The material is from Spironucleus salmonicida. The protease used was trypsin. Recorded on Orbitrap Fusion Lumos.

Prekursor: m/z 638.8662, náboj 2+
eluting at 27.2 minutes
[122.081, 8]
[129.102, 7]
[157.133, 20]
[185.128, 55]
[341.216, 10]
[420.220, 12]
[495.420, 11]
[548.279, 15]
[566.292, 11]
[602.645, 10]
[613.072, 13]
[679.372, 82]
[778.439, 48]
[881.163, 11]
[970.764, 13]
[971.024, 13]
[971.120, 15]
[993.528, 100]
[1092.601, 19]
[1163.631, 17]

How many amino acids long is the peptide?
The peptide is 11 residues long.

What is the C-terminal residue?
Lysine, symbol K.

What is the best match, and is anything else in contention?
LAVSQVLQQYK [99%]

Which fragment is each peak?
y1-18 = 129.10; a2 = 157.13; b2 = 185.13; int QVL = 341.22; y3-18 = 420.22; y4-18 = 548.28; y4 = 566.29; y5 = 679.37; y6 = 778.44; y8 = 993.53; y9 = 1092.60; y10 = 1163.63

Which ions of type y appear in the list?
y4, y5, y6, y8, y9 and y10.

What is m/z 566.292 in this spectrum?
At m/z 566.292: y4, corresponding to the last 4 residues (QQYK), charge 1+.

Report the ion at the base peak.
The signal at m/z 993.528 is annotated y8: the last 8 residues (SQVLQQYK), charge 1+.

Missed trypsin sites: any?
No, none.